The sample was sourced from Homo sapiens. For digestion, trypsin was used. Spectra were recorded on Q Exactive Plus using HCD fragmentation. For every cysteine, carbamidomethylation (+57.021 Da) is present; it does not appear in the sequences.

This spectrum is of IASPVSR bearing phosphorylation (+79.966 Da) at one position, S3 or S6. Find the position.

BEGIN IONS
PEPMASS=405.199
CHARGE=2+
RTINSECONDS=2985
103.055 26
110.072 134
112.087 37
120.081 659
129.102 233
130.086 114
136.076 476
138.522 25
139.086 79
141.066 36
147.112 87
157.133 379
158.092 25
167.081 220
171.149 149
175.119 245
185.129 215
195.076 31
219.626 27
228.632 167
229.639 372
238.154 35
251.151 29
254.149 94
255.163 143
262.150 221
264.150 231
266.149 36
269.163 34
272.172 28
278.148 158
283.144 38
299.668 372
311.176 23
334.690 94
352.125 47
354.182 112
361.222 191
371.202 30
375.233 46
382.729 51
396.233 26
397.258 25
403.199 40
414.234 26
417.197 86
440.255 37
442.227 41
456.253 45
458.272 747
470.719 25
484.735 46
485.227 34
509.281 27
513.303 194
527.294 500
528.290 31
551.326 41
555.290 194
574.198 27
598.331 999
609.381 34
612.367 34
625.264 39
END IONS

What is seen for y4^2+ at 229.639, y2 at 262.150 and y4 at 458.272 fits S3 and does not fit S6. The position is S3, as in IAS[+79.9663]PVSR.

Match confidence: 99%
Peak labels:
m/z 112.087: immonium R-17
m/z 157.133: a2
m/z 158.092: y1-17
m/z 175.119: y1
m/z 185.129: b2
m/z 229.639: y4^2+
m/z 254.149: b3-98
m/z 262.150: y2
m/z 264.150: y5-98^2+
m/z 299.668: y6-98^2+
m/z 352.125: b3
m/z 361.222: y3
m/z 440.255: y4-18
m/z 458.272: y4
m/z 527.294: y5-98
m/z 598.331: y6-98
m/z 625.264: y5